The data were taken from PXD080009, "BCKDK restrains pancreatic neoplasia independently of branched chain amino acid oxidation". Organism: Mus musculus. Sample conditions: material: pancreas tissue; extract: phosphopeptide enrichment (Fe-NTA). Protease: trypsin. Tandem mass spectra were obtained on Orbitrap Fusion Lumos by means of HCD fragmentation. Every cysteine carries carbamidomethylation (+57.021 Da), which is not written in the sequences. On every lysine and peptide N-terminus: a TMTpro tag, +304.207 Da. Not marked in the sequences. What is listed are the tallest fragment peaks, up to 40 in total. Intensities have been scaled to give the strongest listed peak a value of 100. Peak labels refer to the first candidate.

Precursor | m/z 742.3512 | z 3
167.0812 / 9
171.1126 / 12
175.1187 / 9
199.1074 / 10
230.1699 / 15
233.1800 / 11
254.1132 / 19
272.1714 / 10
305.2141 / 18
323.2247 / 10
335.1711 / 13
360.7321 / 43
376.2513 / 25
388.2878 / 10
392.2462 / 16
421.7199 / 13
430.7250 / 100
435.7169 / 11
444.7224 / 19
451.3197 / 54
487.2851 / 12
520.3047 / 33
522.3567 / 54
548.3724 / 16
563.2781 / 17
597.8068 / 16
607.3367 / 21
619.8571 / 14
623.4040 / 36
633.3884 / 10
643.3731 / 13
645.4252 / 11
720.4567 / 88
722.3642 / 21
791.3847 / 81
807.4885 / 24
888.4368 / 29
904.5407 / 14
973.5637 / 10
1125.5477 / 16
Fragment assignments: 451.3197: y1 +K | 522.3567: y2 +A | 623.4040: y3 +T | 720.4567: y4 +P | 360.7321: y4 2+ | 807.4885: y5 +S | 904.5407: y6 +P | 392.2462: b1 +S | 520.3047: b2 +Q | 607.3367: b3 +S | 722.3642: b4 +D | 973.5637: y7-H3PO4 | 487.2851: y7-H3PO4 2+ | 1125.5477: y8-NH3 | 563.2781: y8-NH3 2+ | 619.8571: y10-H3PO4 2+ | 791.3847: b5-H3PO4 | 888.4368: b6-H3PO4 | 171.1126: PT-CO internal | 199.1074: PT internal | 305.2141: cleaved tag
First choice: SQSDS[Phospho]PPAS[Phospho]PSPTAK 99%
Calculated mass: 2224.0311 Da; Bonds covered: 10 of 14; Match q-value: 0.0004; Stretches of unproven order: S5-S9